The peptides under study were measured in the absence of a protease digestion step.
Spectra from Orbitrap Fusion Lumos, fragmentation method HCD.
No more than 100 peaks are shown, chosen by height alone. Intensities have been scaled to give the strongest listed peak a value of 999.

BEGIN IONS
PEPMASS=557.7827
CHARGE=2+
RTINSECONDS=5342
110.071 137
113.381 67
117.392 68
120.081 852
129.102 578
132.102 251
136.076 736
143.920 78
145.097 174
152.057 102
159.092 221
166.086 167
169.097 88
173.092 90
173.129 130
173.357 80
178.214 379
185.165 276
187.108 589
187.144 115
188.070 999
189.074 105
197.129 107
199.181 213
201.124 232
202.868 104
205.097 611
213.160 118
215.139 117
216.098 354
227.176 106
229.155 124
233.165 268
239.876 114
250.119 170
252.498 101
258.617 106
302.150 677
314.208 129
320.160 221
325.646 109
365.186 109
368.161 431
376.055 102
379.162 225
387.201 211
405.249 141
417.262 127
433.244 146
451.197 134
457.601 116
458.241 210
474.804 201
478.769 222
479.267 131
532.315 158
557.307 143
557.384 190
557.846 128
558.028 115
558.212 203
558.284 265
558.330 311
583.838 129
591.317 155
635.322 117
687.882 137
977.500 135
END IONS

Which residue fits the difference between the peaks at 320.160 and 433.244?
Spacing 113.084 -> leucine or isoleucine (L/I), residue mass 113.084.

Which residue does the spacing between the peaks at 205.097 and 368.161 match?
The observed gap, 163.064, agrees with the residue mass of tyrosine (Y), 163.063.

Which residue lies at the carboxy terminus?
The residue is tryptophan (W).

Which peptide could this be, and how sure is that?
  ATFIVTNYW - very high

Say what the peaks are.
120.081  immonium F
136.076  immonium Y
302.150  b3-H2O
205.097  y1
368.161  y2
379.162  int TNY
159.092  immonium W
320.160  b3
145.097  a2
532.315  b5
433.244  b4
405.249  a4
314.208  int IVT
173.092  b2

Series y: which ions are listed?
y1 and y2.